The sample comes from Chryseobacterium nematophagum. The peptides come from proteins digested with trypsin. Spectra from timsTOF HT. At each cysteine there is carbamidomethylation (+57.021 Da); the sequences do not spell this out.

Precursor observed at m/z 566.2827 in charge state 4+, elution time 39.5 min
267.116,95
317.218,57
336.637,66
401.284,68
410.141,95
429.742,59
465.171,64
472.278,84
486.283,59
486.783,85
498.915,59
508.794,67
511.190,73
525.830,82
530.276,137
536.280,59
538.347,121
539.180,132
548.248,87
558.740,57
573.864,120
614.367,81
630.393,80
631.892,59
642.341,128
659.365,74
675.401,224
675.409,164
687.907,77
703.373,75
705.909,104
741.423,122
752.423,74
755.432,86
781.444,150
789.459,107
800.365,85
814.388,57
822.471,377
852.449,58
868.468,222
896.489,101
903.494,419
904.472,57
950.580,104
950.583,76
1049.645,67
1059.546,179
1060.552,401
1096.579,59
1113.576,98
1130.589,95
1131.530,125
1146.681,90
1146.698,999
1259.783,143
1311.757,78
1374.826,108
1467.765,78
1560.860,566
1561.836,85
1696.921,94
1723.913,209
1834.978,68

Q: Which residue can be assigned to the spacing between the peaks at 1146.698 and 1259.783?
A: The spacing of 113.085 matches leucine or isoleucine (L/I), whose residue mass is 113.084.

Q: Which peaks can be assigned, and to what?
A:
401.284,y3+
538.347,y4+
675.401,y5+
822.471,y6+
950.580,y7+
1049.645,y8+
1146.698,y9+
1259.783,y10+
630.393,y10++
1374.826,y11+
687.907,y11++
752.423,y12++
1560.860,y13+
1723.913,y14+
410.141,b3+
539.180,b4+
1834.978,y15-H2O+
267.116,a2+
511.190,a4+

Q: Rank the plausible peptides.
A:
  YMDEYGEDIPVKFHHLIR 99%

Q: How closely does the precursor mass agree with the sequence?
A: Calculation gives m/z 566.2808, hence an error of +3.4 ppm.

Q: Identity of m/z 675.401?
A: Assignment for m/z 675.401: y5+, i.e. the last 5 residues (HHLIR), charge 1+.

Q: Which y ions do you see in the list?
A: y3, y4, y5, y6, y7, y8, y9, y10, y11, y12, y13 and y14.

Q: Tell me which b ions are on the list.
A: b3 and b4.